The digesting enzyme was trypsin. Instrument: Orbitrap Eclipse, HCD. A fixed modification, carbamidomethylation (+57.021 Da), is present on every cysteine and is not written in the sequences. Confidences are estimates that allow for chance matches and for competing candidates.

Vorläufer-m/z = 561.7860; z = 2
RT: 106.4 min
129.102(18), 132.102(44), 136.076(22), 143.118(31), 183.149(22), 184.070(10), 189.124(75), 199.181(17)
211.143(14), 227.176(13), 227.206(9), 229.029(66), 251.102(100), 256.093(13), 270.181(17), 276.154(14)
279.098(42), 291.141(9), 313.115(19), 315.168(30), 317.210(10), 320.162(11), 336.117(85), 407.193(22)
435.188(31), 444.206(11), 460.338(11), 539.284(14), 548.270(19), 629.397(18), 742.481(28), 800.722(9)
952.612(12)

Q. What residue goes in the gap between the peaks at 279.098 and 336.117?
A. Difference 57.019, in line with glycine (G) (residue mass 57.021).

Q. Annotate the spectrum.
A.
132.10,y1
189.12,y2
276.15,y3
279.10,b2
336.12,b3
435.19,b4
548.27,b5
315.17,y4-H2O
444.21,y5-H2O
251.10,a2
407.19,a4
199.18,internal-LL-CO
227.18,internal-LL
270.18,internal-GVL
320.16,internal-YGV
136.08,imm(Y)

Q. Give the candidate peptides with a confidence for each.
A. DYGVLLEGSGL
Conf.: 0.99